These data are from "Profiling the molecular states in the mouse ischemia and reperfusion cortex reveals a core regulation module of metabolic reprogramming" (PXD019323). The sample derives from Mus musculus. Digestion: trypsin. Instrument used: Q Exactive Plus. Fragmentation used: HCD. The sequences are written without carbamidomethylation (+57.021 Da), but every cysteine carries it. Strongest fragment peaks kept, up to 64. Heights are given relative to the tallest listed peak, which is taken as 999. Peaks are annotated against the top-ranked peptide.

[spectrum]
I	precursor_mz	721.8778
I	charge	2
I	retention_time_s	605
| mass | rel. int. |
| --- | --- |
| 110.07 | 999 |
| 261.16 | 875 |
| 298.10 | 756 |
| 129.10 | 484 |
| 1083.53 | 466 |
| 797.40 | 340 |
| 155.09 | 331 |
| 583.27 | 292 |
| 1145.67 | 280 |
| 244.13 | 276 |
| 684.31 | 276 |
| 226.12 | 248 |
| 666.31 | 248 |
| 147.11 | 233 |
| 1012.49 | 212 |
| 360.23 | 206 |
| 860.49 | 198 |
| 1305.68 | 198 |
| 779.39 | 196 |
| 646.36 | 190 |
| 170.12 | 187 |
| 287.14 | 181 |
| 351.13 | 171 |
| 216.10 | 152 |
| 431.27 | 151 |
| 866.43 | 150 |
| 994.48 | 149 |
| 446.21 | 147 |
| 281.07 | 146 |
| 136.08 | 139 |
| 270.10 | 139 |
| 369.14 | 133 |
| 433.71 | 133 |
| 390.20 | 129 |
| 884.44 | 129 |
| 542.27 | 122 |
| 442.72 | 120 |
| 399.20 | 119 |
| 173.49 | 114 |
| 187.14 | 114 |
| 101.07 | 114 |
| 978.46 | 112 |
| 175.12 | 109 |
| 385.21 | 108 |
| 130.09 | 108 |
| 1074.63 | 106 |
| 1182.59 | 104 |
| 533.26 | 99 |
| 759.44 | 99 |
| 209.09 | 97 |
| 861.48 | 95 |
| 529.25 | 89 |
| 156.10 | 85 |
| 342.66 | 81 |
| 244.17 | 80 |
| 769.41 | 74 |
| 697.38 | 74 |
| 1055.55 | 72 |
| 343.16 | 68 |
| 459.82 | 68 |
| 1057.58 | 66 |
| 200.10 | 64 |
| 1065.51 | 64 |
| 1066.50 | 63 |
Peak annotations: 147.11 is y1 | 261.16 is y2 | 360.23 is y3 | 431.27 is y4 | 646.36 is y6 | 759.44 is y7 | 860.49 is y8 | 1074.63 is y9 | 1145.67 is y10 | 1305.68 is y11 | 298.10 is b2 | 369.14 is b3 | 583.27 is b4 | 684.31 is b5 | 797.40 is b6 | 399.20 is b6^2 | 884.44 is b7 | 442.72 is b7^2 | 1012.49 is b8 | 1083.53 is b9 | 542.27 is b9^2 | 1182.59 is b10 | 129.10 is y1-18 | 130.09 is y1-17 | 244.13 is y2-17 | 1057.58 is y9-17 | 351.13 is b3-18 | 666.31 is b5-18 | 779.39 is b6-18 | 390.20 is b6-18^2 | 866.43 is b7-18 | 433.71 is b7-18^2 | 994.48 is b8-18 | 1065.51 is b9-18 | 1066.50 is b9-17 | 533.26 is b9-18^2 | 270.10 is a2 | 200.10 is int. QA | 216.10 is int. SQ | 287.14 is int. SQA | 446.21 is int. CAK[+86.0368] | 101.07 is imm. Q | 110.07 is imm. H
Shortlist:
- HCAK[+86.0368]TISQAVNK: 90%
Theoretical neutral mass: 1441.7347 Da
Precursor mass error: +4.4 ppm
Share of listed intensity explained: 80%
Backbone bonds with an ion: 11 of 11
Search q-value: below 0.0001
Taxon: Mus musculus
Order taken from the database: none